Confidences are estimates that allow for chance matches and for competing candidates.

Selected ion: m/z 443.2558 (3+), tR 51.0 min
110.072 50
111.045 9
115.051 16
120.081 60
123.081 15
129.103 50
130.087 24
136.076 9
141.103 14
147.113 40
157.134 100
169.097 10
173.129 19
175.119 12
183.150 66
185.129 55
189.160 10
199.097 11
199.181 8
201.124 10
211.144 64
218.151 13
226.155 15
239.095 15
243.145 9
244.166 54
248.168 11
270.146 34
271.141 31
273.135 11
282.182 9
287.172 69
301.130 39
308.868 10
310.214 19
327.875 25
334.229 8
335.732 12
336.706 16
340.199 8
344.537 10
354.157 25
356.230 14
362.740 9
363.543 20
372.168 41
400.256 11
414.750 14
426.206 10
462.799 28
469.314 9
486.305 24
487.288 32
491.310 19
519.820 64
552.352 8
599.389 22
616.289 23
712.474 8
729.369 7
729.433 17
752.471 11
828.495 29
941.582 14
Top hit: HYAPFLLK[GG]PK
Confidence: 99%
Mods: a diglycine remnant of ubiquitin on K8 | Mass error: +0.5 ppm | Backbone bonds with an ion: 7 of 9 | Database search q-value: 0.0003 | From protein: Protein patched homolog 1 (PTCH1, Q13635) | Measured neutral mass: 1326.746 Da | Residues the ladder does not order: H1-Y2, P4-F5
Fragment annotation: 147.113 [y(1)] | 244.166 [y(2)] | 486.305 [y(3)] | 599.389 [y(4)] | 712.474 [y(5)] | 301.130 [b(2)] | 372.168 [b(3)] | 616.289 [b(5)] | 729.369 [b(6)] | 129.103 [y(1)-H2O] | 130.087 [y(1)-NH3] | 226.155 [y(2)-H2O] | 354.157 [b(3)-H2O] | 273.135 [a(2)] | 469.314 [int LLK[GG]] | 110.072 [imm H] | 120.081 [imm F] | 136.076 [imm Y]

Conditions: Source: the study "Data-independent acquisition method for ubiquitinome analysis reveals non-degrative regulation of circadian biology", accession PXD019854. This one is from Homo sapiens. The sample: strain: U2OS; material: cells; treatment: MG132 (proteasome inhibitor); dose: 10 µM; time: 4 h; medium: DMEM with 10% fetal bovine serum; extract: diGly (K-ε-GG) antibody enrichment; fraction: pool P2. The digesting enzyme was trypsin. MS2 spectra: HCD, acquired on Q Exactive.